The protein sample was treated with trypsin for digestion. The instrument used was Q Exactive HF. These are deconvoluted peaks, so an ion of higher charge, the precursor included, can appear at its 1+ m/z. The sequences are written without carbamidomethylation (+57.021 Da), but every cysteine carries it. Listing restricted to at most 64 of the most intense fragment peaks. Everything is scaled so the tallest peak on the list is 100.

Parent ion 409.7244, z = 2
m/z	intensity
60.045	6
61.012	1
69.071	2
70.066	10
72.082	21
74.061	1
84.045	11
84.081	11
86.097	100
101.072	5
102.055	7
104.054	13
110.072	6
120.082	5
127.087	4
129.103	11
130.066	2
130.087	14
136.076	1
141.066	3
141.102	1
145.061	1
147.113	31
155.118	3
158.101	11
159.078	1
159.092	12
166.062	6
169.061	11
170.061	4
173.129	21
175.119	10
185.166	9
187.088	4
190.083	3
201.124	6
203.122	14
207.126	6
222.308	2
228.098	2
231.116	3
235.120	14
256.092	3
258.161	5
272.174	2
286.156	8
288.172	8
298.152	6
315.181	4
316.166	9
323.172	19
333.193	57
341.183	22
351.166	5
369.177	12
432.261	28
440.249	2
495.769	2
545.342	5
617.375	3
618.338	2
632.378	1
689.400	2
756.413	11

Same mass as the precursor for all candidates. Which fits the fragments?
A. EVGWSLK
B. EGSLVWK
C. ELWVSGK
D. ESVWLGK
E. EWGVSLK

B
Compare the matched b and y ions: 2 for A, 6 for B, 2 for C, 2 for D and 2 for E.

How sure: 99%
Matched peaks:
60.045 → immonium S
72.082 → immonium V
84.045 → immonium E-H2O
84.081 → immonium K-NH3
86.097 → immonium L/I
102.055 → a1
129.103 → y1-H2O
130.087 → y1-NH3
145.061 → GS internal
147.113 → y1
159.078 → a2
159.092 → immonium W
169.061 → b2-H2O
173.129 → SL-CO internal
201.124 → SL internal
256.092 → b3-H2O
258.161 → VW-CO internal
286.156 → VW internal
315.181 → y2-H2O
316.166 → y2-NH3
333.193 → y2
369.177 → b4-H2O
432.261 → y3
545.342 → y4
632.378 → y5
689.400 → y6